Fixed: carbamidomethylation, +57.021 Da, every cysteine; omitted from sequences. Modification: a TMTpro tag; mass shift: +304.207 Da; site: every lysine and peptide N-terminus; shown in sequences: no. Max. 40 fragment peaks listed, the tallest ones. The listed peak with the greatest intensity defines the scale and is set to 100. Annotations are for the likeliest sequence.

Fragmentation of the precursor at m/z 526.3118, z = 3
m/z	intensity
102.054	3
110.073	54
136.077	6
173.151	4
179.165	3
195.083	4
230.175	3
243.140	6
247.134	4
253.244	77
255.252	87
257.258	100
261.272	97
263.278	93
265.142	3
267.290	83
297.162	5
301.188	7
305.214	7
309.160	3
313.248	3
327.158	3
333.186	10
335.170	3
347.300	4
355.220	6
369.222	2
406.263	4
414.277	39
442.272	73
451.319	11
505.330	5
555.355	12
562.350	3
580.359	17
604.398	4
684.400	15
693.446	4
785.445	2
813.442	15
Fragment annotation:
m/z 451.319: y1
m/z 580.359: y2
m/z 693.446: y3
m/z 442.272: b1
m/z 555.355: b2
m/z 684.400: b3
m/z 813.442: b4
m/z 562.350: y2-H2O
m/z 414.277: a1
m/z 785.445: a4
m/z 102.054: imm(E)
m/z 110.073: imm(H)
m/z 305.214: cleaved tag
Peptide call: HIEEAIEK
Confidence: 99%
Modifications: only the fixed ones
Monoisotopic mass: 1575.9118 Da
Error: +1.2 ppm
Bond coverage: 7 of 7
Order taken from the database: none

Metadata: The sample under study is from Cricetulus griseus. Recorded for this sample: run type: fraction series; strain: CHO-K1 GS; material: cells; extract: tryptic peptides, high pH reversed-phase fraction; fraction: fraction 2. The sample was digested using trypsin. Run on timsTOF Pro.